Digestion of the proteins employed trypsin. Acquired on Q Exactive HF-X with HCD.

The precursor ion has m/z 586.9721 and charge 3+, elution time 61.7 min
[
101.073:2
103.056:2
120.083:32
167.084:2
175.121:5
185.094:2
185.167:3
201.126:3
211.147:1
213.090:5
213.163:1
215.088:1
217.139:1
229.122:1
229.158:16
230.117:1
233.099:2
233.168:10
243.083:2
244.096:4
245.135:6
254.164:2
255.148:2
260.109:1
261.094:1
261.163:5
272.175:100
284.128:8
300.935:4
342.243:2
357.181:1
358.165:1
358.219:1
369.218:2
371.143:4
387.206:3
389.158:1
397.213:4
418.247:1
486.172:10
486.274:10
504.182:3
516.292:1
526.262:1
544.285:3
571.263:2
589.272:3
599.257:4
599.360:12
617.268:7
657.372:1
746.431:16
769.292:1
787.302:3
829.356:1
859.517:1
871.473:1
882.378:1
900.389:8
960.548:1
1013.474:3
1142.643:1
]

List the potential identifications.
EMQDIPDALFIVDPR (99%)

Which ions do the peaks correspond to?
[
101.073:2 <immonium Q>
103.056:2 <unassigned>
120.083:32 <immonium F>
167.084:2 <unassigned>
175.121:5 <y1>
185.094:2 <internal PD-CO>
185.167:3 <internal IV-CO>
201.126:3 <internal DI-CO>
211.147:1 <internal IP>
213.090:5 <internal PD>
213.163:1 <internal IV>
215.088:1 <unassigned>
217.139:1 <unassigned>
229.122:1 <internal DI>
229.158:16 <unassigned>
230.117:1 <unassigned>
233.099:2 <a2>
233.168:10 <internal LF-CO>
243.083:2 <b2-H2O>
244.096:4 <internal QD>
245.135:6 <unassigned>
254.164:2 <y2-H2O>
255.148:2 <y2-NH3>
260.109:1 <internal MQ>
261.094:1 <b2>
261.163:5 <internal LF>
272.175:100 <y2>
284.128:8 <internal PDA>
300.935:4 <unassigned>
342.243:2 <unassigned>
357.181:1 <internal QDI>
358.165:1 <unassigned>
358.219:1 <unassigned>
369.218:2 <unassigned>
371.143:4 <b3-H2O>
387.206:3 <y3>
389.158:1 <b3>
397.213:4 <internal IPDA>
418.247:1 <unassigned>
486.172:10 <b4-H2O>
486.274:10 <y4>
504.182:3 <b4>
516.292:1 <unassigned>
526.262:1 <unassigned>
544.285:3 <internal PDALF>
571.263:2 <unassigned>
589.272:3 <a5>
599.257:4 <b5-H2O>
599.360:12 <y5>
617.268:7 <b5>
657.372:1 <internal PDALFI>
746.431:16 <y6>
769.292:1 <unassigned>
787.302:3 <unassigned>
829.356:1 <b7>
859.517:1 <y7>
871.473:1 <unassigned>
882.378:1 <b8-H2O>
900.389:8 <b8>
960.548:1 <unassigned>
1013.474:3 <b9>
1142.643:1 <y10>
]

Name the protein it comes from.
Small ribosomal subunit protein uS2 (rpsB, A0A1D2K665, Brochothrix thermosphacta), residues 153 to 167.

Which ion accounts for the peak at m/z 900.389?
The annotation at m/z 900.389 is b8, which stands for the first 8 residues (EMQDIPDA), charge 1+.

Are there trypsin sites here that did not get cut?
No missed sites.

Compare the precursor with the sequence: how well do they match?
Using the theoretical m/z of 586.9626, one obtains an error of +16.3 ppm.